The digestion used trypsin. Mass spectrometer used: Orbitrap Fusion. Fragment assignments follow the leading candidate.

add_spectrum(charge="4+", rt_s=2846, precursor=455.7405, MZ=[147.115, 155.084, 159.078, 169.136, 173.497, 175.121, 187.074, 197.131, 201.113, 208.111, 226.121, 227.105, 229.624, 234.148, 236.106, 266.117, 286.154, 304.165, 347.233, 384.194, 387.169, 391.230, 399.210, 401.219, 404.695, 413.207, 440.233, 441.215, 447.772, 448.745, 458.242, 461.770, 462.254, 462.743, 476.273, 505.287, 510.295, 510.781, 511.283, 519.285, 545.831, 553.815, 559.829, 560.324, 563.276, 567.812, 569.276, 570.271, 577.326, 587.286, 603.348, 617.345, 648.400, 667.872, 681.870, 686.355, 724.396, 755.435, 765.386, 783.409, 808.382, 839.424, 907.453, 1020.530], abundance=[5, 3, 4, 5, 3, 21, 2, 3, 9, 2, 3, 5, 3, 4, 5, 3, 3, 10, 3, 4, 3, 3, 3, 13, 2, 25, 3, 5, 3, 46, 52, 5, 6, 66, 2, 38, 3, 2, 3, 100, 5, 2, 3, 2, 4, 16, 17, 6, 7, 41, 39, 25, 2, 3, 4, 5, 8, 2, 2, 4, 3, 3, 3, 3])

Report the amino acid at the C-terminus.
The residue is arginine (R).

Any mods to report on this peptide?
The answer is no.

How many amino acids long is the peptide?
16 residues long.

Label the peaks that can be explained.
int GP (155.084); int PV-CO (169.136); y1 (175.121); int PV (197.131); y3^2 (201.113); int PQ (226.121); int PE (227.105); y4^2 (229.624); y2-H2O (286.154); y2 (304.165); y3-NH3 (384.194); b3 (387.169); y3 (401.219); b7-NH3^2 (404.695); b7^2 (413.207); y4-H2O (440.233); y4-NH3 (441.215); y4 (458.242); b8^2 (462.743); b9^2 (519.285); b10^2 (567.812); y5-H2O (569.276); y5 (587.286); b11^2 (617.345); b12^2 (681.870); y6 (686.355); y7 (783.409); b7-NH3 (808.382); b8-NH3 (907.453); b9-NH3 (1020.530)

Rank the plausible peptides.
DRDGRPQVLPVEGPER 99%
Likely interfering peptide: ADFTEISK, charge 2, m/z 455.73; its peaks: y1 (147.115); b2 (187.074); y2 (234.148); y3 (347.233); y5 (577.326); y6 (724.396); y7 (839.424)